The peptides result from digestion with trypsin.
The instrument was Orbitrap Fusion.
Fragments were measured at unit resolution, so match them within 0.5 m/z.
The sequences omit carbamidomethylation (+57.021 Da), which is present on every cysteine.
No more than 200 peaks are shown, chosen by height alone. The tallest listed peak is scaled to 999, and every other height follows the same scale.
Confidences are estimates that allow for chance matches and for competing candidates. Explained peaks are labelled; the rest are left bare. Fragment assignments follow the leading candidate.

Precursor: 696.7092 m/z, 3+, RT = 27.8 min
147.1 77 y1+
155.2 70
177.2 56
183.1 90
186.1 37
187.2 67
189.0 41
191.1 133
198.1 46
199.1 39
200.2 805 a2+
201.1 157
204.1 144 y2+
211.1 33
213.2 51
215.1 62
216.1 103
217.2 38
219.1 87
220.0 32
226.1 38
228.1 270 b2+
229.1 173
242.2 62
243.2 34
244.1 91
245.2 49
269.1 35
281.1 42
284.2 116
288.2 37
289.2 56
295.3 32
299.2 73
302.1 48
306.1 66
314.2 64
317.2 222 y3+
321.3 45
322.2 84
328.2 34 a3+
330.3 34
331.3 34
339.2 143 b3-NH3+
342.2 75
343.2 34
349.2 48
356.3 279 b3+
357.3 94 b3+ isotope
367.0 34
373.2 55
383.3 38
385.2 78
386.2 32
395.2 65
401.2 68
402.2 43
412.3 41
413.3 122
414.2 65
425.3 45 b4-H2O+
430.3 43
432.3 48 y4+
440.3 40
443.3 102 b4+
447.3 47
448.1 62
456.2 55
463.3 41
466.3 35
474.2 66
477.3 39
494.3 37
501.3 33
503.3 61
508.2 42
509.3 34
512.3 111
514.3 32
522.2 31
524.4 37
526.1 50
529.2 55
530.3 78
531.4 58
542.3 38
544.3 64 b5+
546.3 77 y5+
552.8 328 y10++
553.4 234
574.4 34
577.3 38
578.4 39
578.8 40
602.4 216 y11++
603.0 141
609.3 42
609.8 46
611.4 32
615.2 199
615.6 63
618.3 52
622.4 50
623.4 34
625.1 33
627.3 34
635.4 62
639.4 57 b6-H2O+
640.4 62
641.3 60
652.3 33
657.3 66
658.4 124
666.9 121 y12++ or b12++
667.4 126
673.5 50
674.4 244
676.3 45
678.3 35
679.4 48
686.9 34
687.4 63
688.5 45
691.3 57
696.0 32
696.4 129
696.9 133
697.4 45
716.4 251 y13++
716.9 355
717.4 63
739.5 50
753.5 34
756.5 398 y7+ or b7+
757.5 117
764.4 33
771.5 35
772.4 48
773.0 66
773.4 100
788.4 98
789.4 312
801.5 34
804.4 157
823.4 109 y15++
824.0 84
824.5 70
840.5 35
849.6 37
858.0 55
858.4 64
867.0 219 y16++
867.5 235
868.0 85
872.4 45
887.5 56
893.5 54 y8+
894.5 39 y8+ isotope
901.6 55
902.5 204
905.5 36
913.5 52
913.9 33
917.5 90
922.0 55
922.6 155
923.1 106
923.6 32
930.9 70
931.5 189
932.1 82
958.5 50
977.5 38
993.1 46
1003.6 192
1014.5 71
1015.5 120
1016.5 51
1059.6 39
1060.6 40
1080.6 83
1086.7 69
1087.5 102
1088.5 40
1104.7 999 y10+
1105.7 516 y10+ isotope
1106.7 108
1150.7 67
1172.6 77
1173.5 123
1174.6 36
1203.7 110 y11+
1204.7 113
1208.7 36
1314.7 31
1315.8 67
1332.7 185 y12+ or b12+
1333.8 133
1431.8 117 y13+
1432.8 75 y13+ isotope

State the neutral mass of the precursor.
Multiplying (m/z − 1.00728) by 3 gives a neutral mass of 2087.106 Da.

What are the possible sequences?
NLQSTIVEVPNHPINDLGK 99%

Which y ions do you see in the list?
y1, y2, y3, y4, y5, y8, y10, y11, y13, y15 and y16.

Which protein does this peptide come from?
Glutamate--tRNA ligase (gltX, A9A423), residues 422 to 440.

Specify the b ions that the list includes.
b2, b3, b4 and b5.

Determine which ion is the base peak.
At m/z 1104.7 the ion is y10+, which denotes the last 10 residues (PNHPINDLGK), charge 1+.